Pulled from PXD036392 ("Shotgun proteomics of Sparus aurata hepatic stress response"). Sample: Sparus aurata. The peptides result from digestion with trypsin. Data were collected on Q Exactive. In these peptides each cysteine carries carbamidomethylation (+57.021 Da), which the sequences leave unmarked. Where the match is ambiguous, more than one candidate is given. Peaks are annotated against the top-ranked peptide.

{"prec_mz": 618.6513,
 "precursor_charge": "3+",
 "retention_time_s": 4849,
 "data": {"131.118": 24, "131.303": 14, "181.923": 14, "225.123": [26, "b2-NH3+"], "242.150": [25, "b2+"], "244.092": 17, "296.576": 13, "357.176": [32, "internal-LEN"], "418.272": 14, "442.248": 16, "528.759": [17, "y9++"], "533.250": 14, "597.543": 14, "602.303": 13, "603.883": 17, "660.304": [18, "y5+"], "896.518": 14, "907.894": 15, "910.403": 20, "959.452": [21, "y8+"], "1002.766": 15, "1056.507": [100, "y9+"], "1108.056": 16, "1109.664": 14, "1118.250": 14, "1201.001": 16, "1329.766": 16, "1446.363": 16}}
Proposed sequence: IQLENVTPGLEHNFDK
Chance of being right: 0.90
Other possibilities: -
Error: +0.1 ppm; Backbone bonds with an ion: 4 of 15; Protein match: Metalloendopeptidase (LOC115586111, A0A671X9Q6); Protein's organism: Sparus aurata; Residues whose order the peaks leave open: I1-Q2, L3-T7, G9-E11, H12-K16